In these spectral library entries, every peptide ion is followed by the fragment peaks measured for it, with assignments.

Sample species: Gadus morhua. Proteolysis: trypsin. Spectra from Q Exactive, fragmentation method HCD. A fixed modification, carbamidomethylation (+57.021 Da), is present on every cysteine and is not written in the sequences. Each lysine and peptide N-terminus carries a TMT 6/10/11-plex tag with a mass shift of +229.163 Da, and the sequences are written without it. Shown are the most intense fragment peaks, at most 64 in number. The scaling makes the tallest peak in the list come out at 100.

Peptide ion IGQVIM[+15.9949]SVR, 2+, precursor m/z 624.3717
110.072 11
120.081 4
125.224 2
125.227 3
125.234 2
125.237 2
125.242 2
125.245 7
125.251 3
125.255 2
125.263 2
125.274 2
125.278 2
125.283 6
125.286 3
125.287 2
125.289 2
125.293 2
125.302 3
125.305 2
125.312 2
136.076 3
158.093 2 y1-NH3+
173.150 2
175.119 12 y1+
188.160 2
198.311 6
230.170 29 tag ion
248.181 30
257.161 1 y2-NH3+
274.187 2 y2+
315.260 7 a1+
343.254 7 b1+
344.193 2 y3-NH3+
361.220 3 y3+
369.188 3
376.276 6
400.276 3 b2+
427.230 2
501.065 4
501.221 2
528.335 9 b3+
557.341 2 y5-CH4SO+
564.341 3
583.368 2
591.871 4
592.372 100 precursor-CH4SO++
599.408 7 a4+
615.367 2 precursor-H2O++
616.860 3
627.403 14 b4+
712.492 11 a5+
740.487 9 b5+
823.525 4 b6-CH4SO+
841.490 14 y8-CH4SO+
892.544 2
910.557 3 b7-CH4SO+
954.573 5
1011.590 2
1025.609 7
1026.610 11
1028.620 13
1029.620 14
1093.619 1
Assignment confidence: 0.99

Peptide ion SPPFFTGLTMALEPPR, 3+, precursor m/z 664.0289
120.081 87 imm F
125.240 9
125.242 8
125.279 17
175.119 34 y1+
193.634 13
198.140 11
212.139 10
217.134 21 internal PF-CO
230.170 35 tag ion
231.113 10
233.095 7 internal TM
245.128 19 internal PF
248.181 19
254.150 9 internal TGL-H2O
255.145 12 y2-NH3+
256.158 12
272.161 9 internal TGL
272.171 8 y2+
309.192 8
317.202 26 b1+
351.214 9 y3-H2O+
352.198 34 y3-NH3+
369.224 100 y3+
376.276 29
384.244 8
395.755 7
444.744 16
447.313 37
473.255 27
482.261 8
498.267 18 y4+
501.047 8
508.279 9
546.381 34
551.303 12
589.826 7
611.351 29 y5+
620.291 14
621.363 12
630.381 19 a4+
642.403 10
658.376 94 b4+
682.388 40 y6+
693.450 14
734.448 8
777.451 11 a5+
790.503 43
791.467 9
802.433 15
805.445 32 b5+
813.429 31 y7+
841.426 29
861.540 8
905.424 65
906.491 15 b6+
914.477 34 y8+
954.508 13
963.514 35 b7+
998.555 15
1018.508 21
1067.595 11
1084.579 9 y10+
2004.170 8
Assignment confidence: 0.99

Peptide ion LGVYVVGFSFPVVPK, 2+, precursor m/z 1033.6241
120.081 17 imm F
125.214 2
125.223 5
125.234 5
125.243 12
125.252 3
125.254 3
125.264 4
125.273 3
125.283 10
125.291 3
125.301 8
125.320 3
136.076 3 imm Y
169.097 3
169.134 7 internal PV-CO
176.160 2
197.129 8 internal PV
230.170 39 tag ion
248.181 10
274.119 2
296.197 3 internal PVV
297.156 2
301.114 3
315.259 6 a1+
343.254 11 b1+
373.220 3
376.275 19 y1+
400.276 14 b2+
413.197 3
447.313 4
469.739 5
471.349 10 a3+
472.326 3
473.329 100 y2+
499.344 26 b3+
500.905 3
501.043 4
501.067 2
526.281 5
544.365 5
572.397 13 y3+
575.815 3
634.413 6 a4+
662.407 35 b4+
733.481 6 a5+
761.476 32 b5+
768.518 15 y5+
860.545 19 b6+
915.586 3 y6+
917.565 15 b7+
1036.637 3 a8+
1064.635 7 b8+
1133.655 5 b9-H2O+
1151.667 12 b9+
1206.709 4 y9+
1270.739 3 a10+
1280.723 7 b10-H2O+
1298.734 6 b10+
1333.342 3
1494.855 4 b12+
1593.919 2 b13+
1741.581 3
2004.148 4
Assignment confidence: 0.99

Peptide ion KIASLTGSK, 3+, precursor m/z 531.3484
110.071 48
120.081 10
125.231 6
125.242 7
125.249 7
125.252 8
125.261 5
125.288 11
125.291 7
125.309 9
136.075 8
173.149 5
175.119 14
176.159 7
188.159 9
230.170 91 tag ion
248.180 100
280.219 16
288.202 8
294.217 23 b1++
336.761 26
350.267 6
350.759 20 b2++
372.280 14
376.275 38 y1+
386.277 37 b3++
415.796 22
420.788 5 b4-H2O++
429.793 51 b4++
432.312 5
457.296 7
463.306 14 y2+
472.338 27
486.335 19 b5++
499.806 14
501.083 7
514.846 5
520.328 45 y3+
522.862 8
525.346 11 precursor-H2O+++
536.859 10 b6++
565.370 10 b7++
587.427 13 b1+
608.887 8 b8++
617.377 5
617.891 6
621.376 50 y4+
681.937 15
700.510 6 b2+
708.950 7
717.457 34
717.957 88
719.461 72
734.459 14 y5+
771.548 7 b3+
821.491 25 y6+
858.579 10 b4+
892.528 19 y7+
971.661 5 b5+
1005.612 11 y8+
1275.779 7
1277.779 15
1281.800 12
1283.795 10
Assignment confidence: 0.99

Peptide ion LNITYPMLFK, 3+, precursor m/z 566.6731
110.071 9
119.049 5
120.081 67 imm F
125.221 7
125.239 9
125.243 5
125.278 13
125.297 8
133.043 5
133.061 5
136.075 67 imm Y
153.102 24
159.091 7
175.119 8
197.857 7
197.863 5
201.105 33 internal PM-CO
207.112 7
223.107 4
229.100 25 internal PM
230.170 55 tag ion
248.180 20
279.169 5
315.259 8 a1+
318.698 5
327.212 14
342.184 7 internal PML
343.253 26 b1+
376.275 62 y1+
416.248 6
442.322 6
456.337 17
457.296 62 b2+
505.271 7
523.343 100 y2+
535.274 6
542.385 22 a3+
563.316 12
570.380 44 b3+
594.380 6
627.402 13
627.438 5
634.314 5
634.342 11
636.427 58 y3+
643.433 6 a4+
653.417 57 b4-H2O+
671.427 57 b4+
700.458 11
711.388 5
767.467 25 y4+
770.404 5
771.408 8
789.418 6
806.496 15 a5+
816.480 14 b5-H2O+
834.491 41 b5+
835.405 7
864.520 25 y5+
884.408 5
975.596 7
976.597 7
978.606 5
1062.584 6 b7+
Assignment confidence: 0.99

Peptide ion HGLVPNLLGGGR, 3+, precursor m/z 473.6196
110.072 27 imm H
112.087 4 imm R-NH3
115.087 5
116.071 3
120.081 7
125.227 4
125.244 4
125.283 4
125.302 3
136.076 3
158.092 10 y1-NH3+
167.082 8
173.150 3
175.119 13 y1+
176.160 4
184.108 11 internal PN-CO
184.118 6 b1++
200.139 3 internal NL-CO
212.103 48 internal PN
212.629 5 b2++
215.114 6 y2-NH3+
228.134 3 internal NL
230.170 37 tag ion
248.181 49
251.114 3
255.174 24
269.171 6 b3++
272.135 5 y3-NH3+
280.166 12
289.162 5 y3+
289.207 3
304.708 4
311.146 3
312.130 3
318.705 4 b4++
325.187 17 internal PNL
329.157 12 y4-NH3+
339.234 4 a1+
343.254 4
346.183 68 y4+
367.229 15 b1+
376.276 11
393.249 10
424.251 59 b2+
442.241 4 y5-NH3+
459.267 46 y5+
489.360 3
501.059 3
509.340 31 a3+
523.344 4
536.331 3
537.335 100 b3+
572.352 28 y6+
603.448 4
608.408 15 a4+
636.403 56 b4+
669.368 6 y7-NH3+
686.395 29 y7+
697.363 4
766.421 8 y8-NH3+
783.448 41 y8+
787.567 3
788.569 6
847.499 10 b6+
Assignment confidence: 0.99